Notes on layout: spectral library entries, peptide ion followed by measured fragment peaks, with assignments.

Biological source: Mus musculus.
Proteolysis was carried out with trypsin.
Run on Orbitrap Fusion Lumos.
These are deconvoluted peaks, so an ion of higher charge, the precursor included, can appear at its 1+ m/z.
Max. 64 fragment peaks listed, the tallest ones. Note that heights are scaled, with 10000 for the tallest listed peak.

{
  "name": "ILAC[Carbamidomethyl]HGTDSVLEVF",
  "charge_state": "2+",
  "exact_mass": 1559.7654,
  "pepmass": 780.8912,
  "peaks": [[1167.444,10000],[200.139,9160],[1296.620,6318,"b12"],[1054.501,6104,"b10"],[343.162,5518],[1036.488,4702,"b10-H2O"],[228.134,4109],[1039.384,4106],[1038.386,4097],[1314.505,3403],[1150.418,3159],[1056.417,3030],[136.076,2900],[955.432,2830,"b9"],[233.165,2805],[1167.568,2588],[133.061,2510],[911.346,2246],[243.134,2059],[442.232,2037],[178.263,1996],[166.086,1932,"y1"],[265.155,1924,"y2"],[682.214,1870],[910.340,1825],[183.113,1783],[1021.377,1710],[261.160,1636],[937.412,1566,"b9-H2O"],[868.401,1537,"b8"],[513.755,1484],[975.512,1472],[644.274,1442],[143.118,1385],[909.339,1362],[1055.491,1359],[258.109,1353],[357.178,1334],[1070.458,1324],[1297.522,1316],[246.145,1309],[229.118,1302],[201.124,1283],[1183.526,1267],[898.491,1239],[199.181,1229,"a2"],[986.535,1185],[197.128,1157],[941.405,1152],[487.300,1146],[175.119,1138],[1166.441,1118],[155.118,1113],[1150.429,1097],[940.323,1083],[214.155,1063],[857.479,986],[471.213,969],[600.387,944],[575.218,942],[753.361,899],[498.150,881],[215.139,880],[891.336,876]]
}
Probability correct: 99%

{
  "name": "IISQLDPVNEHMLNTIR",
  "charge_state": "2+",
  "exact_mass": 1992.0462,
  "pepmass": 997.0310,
  "peaks": [[1323.684,10000,"y11"],[1438.709,2795,"y12"],[1127.563,1527,"y9"],[1993.011,1384],[884.470,1171,"y7"],[216.097,1092,"internal SQ"],[1551.797,904,"y13"],[199.180,862,"a2"],[1766.889,697,"y15"],[490.267,648],[227.175,635,"b2"],[444.209,630,"internal SQLD"],[1013.512,600,"y8"],[329.182,558,"internal ISQ"],[747.423,411,"y6"],[1306.666,403,"y11-NH3"],[442.264,352,"b4"],[503.293,342,"y4"],[391.199,330],[616.381,291,"y5"],[1307.653,282],[175.119,265,"y1"],[462.273,249],[1553.788,237],[427.184,229],[1226.619,215,"y10"],[331.235,213],[575.357,213],[832.425,199],[1768.913,193],[670.378,182,"b6"],[357.179,181,"internal QLD"],[311.171,176,"internal PVN"],[301.116,175],[377.183,173],[314.209,169,"b3"],[884.955,168],[720.354,162],[603.352,162],[1422.678,157],[424.260,149,"b4-H2O"],[708.331,145],[1421.695,141,"y12-NH3"],[1237.597,140],[589.331,136],[883.942,136,"y15 2+"],[767.360,136],[389.250,131,"y3"],[159.091,123],[312.155,116,"internal DPV"],[339.169,115],[181.061,104]]
}
Probability correct: 99%